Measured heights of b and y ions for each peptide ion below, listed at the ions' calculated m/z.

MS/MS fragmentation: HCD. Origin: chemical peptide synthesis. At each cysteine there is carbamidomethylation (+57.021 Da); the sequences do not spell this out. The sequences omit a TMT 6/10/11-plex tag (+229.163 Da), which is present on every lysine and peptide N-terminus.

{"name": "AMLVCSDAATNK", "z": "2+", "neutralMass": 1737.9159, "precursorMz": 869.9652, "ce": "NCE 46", "masses": [301.207, 376.276, 432.248, 490.319, 545.332, 591.366, 644.400, 662.403, 733.441, 804.431, 891.463, 935.500, 1006.490, 1077.527], "heights": [100.0, 16.0, 100.0, 10.0, 48.0, 8.0, 15.0, 4.0, 5.0, 3.0, 1.0, 1.0, 8.0, 1.0], "assignment": ["b1+", "y1+", "b2+", "y2+", "b3+", "y3+", "b4+", "y4+", "y5+", "b5+", "b6+", "y7+", "b7+", "b8+"]}

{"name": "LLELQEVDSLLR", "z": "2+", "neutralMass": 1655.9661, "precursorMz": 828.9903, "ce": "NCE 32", "masses": [175.119, 288.203, 343.254, 401.287, 456.338, 488.319, 585.381, 603.346, 698.465, 702.414, 826.524, 831.457, 955.566, 959.516, 1054.635, 1072.600, 1169.661, 1201.642, 1256.694, 1314.726, 1369.778, 1482.862], "heights": [29.0, 3.0, 43.0, 3.0, 27.0, 100.0, 40.0, 6.0, 20.0, 16.0, 17.0, 10.0, 24.0, 16.0, 12.0, 29.0, 61.0, 28.0, 9.0, 42.0, 6.0, 11.0], "assignment": ["y1+", "y2+", "b1+", "y3+", "b2+", "y4+", "b3+", "y5+", "b4+", "y6+", "b5+", "y7+", "b6+", "y8+", "b7+", "y9+", "b8+", "y10+", "b9+", "y11+", "b10+", "b11+"]}

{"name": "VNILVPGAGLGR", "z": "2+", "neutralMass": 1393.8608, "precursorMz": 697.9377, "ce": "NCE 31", "masses": [175.119, 329.239, 443.282, 556.366, 627.357, 669.450, 726.426, 768.518, 839.510, 952.594, 1066.637], "heights": [10.0, 50.0, 30.0, 30.0, 70.0, 60.0, 30.0, 100.0, 40.0, 10.0, 60.0], "assignment": ["y1+", "b1+", "b2+", "b3+", "y7+", "b4+", "y8+", "b5+", "y9+", "y10+", "y11+"]}

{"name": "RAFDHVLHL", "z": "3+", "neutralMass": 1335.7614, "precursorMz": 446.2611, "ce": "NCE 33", "masses": [132.102, 193.639, 269.161, 302.692, 360.206, 382.245, 428.735, 478.269, 534.811, 603.341, 618.372, 719.404, 856.463, 1068.615], "heights": [6.0, 2.0, 33.0, 2.0, 84.0, 5.0, 100.0, 90.0, 70.0, 4.0, 4.0, 9.0, 10.0, 3.0], "assignment": ["y1+", "b1++", "y2+", "b3++", "b4++", "y3+", "b5++", "b6++", "b7++", "b8++", "y5+", "b4+", "b5+", "b7+"]}

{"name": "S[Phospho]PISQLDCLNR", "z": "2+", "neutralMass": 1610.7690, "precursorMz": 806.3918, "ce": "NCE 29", "masses": [175.119, 289.162, 397.169, 402.246, 562.277, 607.305, 608.311, 677.304, 790.388, 822.396, 918.446, 935.480, 1005.478, 1050.507, 1118.562, 1215.615], "heights": [21.0, 5.0, 100.0, 3.0, 57.0, 12.0, 5.0, 8.0, 8.0, 3.0, 8.0, 4.0, 18.0, 16.0, 3.0, 85.0], "assignment": ["y1+", "y2+", "b1+", "y3+", "y4+", "b3+", "y10++", "y5+", "y6+", "b5+", "y7+", "b6+", "y8+", "b7+", "y9+", "y10+"]}

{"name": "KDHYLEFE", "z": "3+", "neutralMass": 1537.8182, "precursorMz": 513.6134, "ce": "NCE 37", "masses": [148.060, 295.129, 351.731, 420.261, 501.792, 558.334, 622.856, 702.455, 839.514], "heights": [18.0, 13.0, 61.0, 100.0, 62.0, 24.0, 24.0, 4.0, 1.0], "assignment": ["y1+", "y2+", "b2++", "b3++", "b4++", "b5++", "b6++", "b2+", "b3+"]}

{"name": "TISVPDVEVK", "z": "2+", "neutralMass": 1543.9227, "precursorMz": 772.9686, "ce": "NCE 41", "masses": [331.218, 376.276, 444.302, 475.344, 531.334, 604.387, 630.402, 703.455, 818.482, 842.482, 915.535, 941.551, 1014.603, 1070.593, 1101.635, 1169.661, 1214.719], "heights": [52.0, 49.0, 37.0, 34.0, 100.0, 17.0, 35.0, 29.0, 4.0, 18.0, 56.0, 4.0, 5.0, 6.0, 7.0, 1.0, 3.0], "assignment": ["b1+", "y1+", "b2+", "y2+", "b3+", "y3+", "b4+", "y4+", "y5+", "b6+", "y6+", "b7+", "y7+", "b8+", "y8+", "b9+", "y9+"]}

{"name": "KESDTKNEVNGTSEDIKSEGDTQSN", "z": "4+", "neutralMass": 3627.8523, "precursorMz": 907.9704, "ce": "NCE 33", "masses": [133.061, 220.093, 348.151, 358.739, 449.199, 459.768, 540.645, 573.668, 587.428, 611.682, 630.689, 664.372, 693.383, 736.397, 774.739, 810.464, 812.434, 837.322, 859.998, 904.451, 917.020, 918.530, 931.520, 945.530, 960.530, 996.054, 1003.545, 1022.552, 1039.570, 1060.894, 1094.577, 1104.092, 1137.263, 1161.605, 1166.274, 1194.580, 1218.147], "heights": [27.4, 43.8, 8.2, 4.1, 4.1, 27.4, 17.8, 16.4, 4.1, 19.2, 6.8, 26.0, 13.7, 27.4, 82.2, 26.0, 19.2, 5.5, 19.2, 9.6, 17.8, 17.8, 100.0, 9.6, 27.4, 11.0, 49.3, 27.4, 6.8, 72.6, 38.4, 9.6, 42.5, 27.4, 6.8, 9.6, 5.5], "assignment": ["y1+", "y2+", "y3+", "b2++", "y4+", "b4++", "b8+++", "b9+++", "b1+", "b10+++", "b11+++", "b12+++", "b13+++", "b14+++", "b15+++", "b8++", "b16+++", "y8+", "b9++", "y21+++", "b10++", "b4+", "b17+++", "b11++", "b18+++", "b12++", "b19+++", "b20+++", "b13++", "b21+++", "b22+++", "b14++", "b23+++", "b15++", "b24+++", "y9+", "b16++"]}

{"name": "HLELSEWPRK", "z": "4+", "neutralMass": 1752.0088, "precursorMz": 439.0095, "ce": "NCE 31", "masses": [184.118, 240.660, 305.182, 315.218, 361.724, 367.229, 376.276, 405.240, 408.258, 472.779, 480.313, 516.295, 572.837, 609.356, 637.359, 693.901, 722.440, 938.514], "heights": [11.0, 9.0, 32.0, 6.0, 6.0, 98.0, 5.0, 2.0, 29.0, 13.0, 24.0, 86.0, 100.0, 27.0, 56.0, 7.0, 2.0, 1.0], "assignment": ["b1++", "b2++", "b3++", "y3++", "b4++", "b1+", "y1+", "b5++", "y4++", "y5++", "b2+", "y6++", "y7++", "b3+", "y8++", "y9++", "b4+", "b6+"]}

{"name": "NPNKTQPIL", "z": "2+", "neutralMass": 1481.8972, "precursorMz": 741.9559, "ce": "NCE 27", "masses": [245.186, 342.239, 344.213, 456.787, 470.297, 507.311, 555.309, 570.353, 571.345, 619.867, 676.409, 928.603, 1013.614, 1139.699, 1141.673], "heights": [1.0, 19.0, 30.0, 5.0, 2.0, 7.0, 1.0, 7.0, 100.0, 8.0, 88.0, 1.0, 3.0, 13.0, 11.0], "assignment": ["y2+", "y3+", "b1+", "b4++", "y4+", "b5++", "b3+", "y8++", "y5+", "b7++", "b8++", "y6+", "b5+", "y8+", "b6+"]}

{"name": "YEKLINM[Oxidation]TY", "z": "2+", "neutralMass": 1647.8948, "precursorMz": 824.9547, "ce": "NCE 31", "masses": [182.081, 283.129, 393.234, 430.164, 496.813, 522.276, 544.207, 553.355, 610.376, 683.894, 734.418, 879.534, 992.618, 1105.702, 1127.633, 1219.745, 1256.676], "heights": [3.0, 6.0, 12.0, 3.0, 43.0, 17.0, 3.0, 65.0, 100.0, 36.0, 28.0, 16.0, 26.0, 22.0, 4.0, 16.0, 4.0], "assignment": ["y1+", "y2+", "b1+", "y3+", "b4++", "b2+", "y4+", "b5++", "b6++", "b7++", "b8++", "b3+", "b4+", "b5+", "y7+", "b6+", "y8+"]}

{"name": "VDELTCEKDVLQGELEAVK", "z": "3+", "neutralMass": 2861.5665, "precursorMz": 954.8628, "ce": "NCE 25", "masses": [376.276, 444.266, 546.381, 675.424, 774.903, 788.508, 824.437, 880.979, 894.038, 945.008, 974.572, 1038.040, 1094.582, 1102.631, 1159.104, 1194.622, 1210.161, 1244.156, 1267.675, 1314.783], "heights": [40.0, 40.0, 40.0, 20.0, 100.0, 20.0, 60.0, 60.0, 20.0, 80.0, 40.0, 40.0, 40.0, 20.0, 40.0, 40.0, 40.0, 40.0, 20.0, 20.0], "assignment": ["y1+", "b2+", "y3+", "y4+", "b9++", "y5+", "b10++", "b11++", "y12++", "b12++", "y7+", "b14++", "b15++", "y8+", "b16++", "b17++", "y17++", "b18++", "y18++", "y10+"]}